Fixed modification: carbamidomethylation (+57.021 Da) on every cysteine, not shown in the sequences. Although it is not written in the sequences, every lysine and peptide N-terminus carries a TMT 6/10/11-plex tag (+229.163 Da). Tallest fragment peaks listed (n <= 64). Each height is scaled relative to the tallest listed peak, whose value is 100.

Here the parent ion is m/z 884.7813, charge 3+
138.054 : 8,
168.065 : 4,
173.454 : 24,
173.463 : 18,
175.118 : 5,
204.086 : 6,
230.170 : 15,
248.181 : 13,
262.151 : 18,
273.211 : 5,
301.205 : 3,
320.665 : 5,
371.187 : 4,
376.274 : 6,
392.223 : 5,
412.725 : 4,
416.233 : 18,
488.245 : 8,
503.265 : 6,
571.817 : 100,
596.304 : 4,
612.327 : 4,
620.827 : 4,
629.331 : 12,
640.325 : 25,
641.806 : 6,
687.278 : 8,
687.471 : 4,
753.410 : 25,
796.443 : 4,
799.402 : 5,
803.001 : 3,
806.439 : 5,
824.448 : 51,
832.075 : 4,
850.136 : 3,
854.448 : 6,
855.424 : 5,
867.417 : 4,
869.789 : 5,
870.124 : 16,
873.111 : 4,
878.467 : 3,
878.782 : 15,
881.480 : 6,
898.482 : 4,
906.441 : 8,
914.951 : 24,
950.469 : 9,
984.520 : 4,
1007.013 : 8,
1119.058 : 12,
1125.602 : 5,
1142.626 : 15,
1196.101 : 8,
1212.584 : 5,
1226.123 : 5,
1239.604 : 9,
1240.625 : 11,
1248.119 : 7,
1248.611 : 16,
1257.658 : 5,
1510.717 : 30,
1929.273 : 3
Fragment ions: 175.118 (y1 +R) | 262.151 (y2 +S) | 488.245 (y4 +PE) | 1142.626 (y11) | 571.817 (y11^2) | 1257.658 (y12 +D) | 629.331 (y12^2) | 914.951 (y18^2) | 950.469 (y19^2 +A) | 1007.013 (y20^2 +L) | 1119.058 (y22^2 +SH) | 301.205 (b1 +A) | 416.233 (b2 +D) | 503.265 (b3 +S) | 640.325 (b4 +H) | 320.665 (b4^2) | 753.410 (b5 +L) | 824.448 (b6 +A) | 412.725 (b6^2) | 641.806 (b11^2) | 1510.717 (b13 +ID) | 1196.101 (b22^2) | 1239.604 (b23^2 +S) | 799.402 (y7-NH3) | 898.482 (y8-NH3) | 1125.602 (y11-NH3) | 1240.625 (y12-NH3) | 906.441 (y18-NH3^2) | 806.439 (b6-H2O) | 273.211 (a1) | 612.327 (a4) | 878.782 (parent-H2O^3) | 230.170 (cleaved tag)
Putative peptide: ADSHLAPGSGCIDGAVVATRPESR [0.99]
Modifications: only the fixed ones
Monoisotopic mass: 2651.3289 Da
Share of listed intensity explained: 70%
From protein: RBAK downstream neighbor protein (RBAKDN, A6NC62)
Location: 51-74
Neutral mass: 2651.322 Da
Residues whose order the peaks leave open: P7-C11, G14-R20, P21-E22

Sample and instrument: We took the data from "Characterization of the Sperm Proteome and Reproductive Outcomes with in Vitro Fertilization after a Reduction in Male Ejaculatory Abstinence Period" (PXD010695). Sampled organism(s): Homo sapiens. Enzyme: trypsin. Mass spectrometer: Orbitrap Fusion. Fragmentation method: HCD.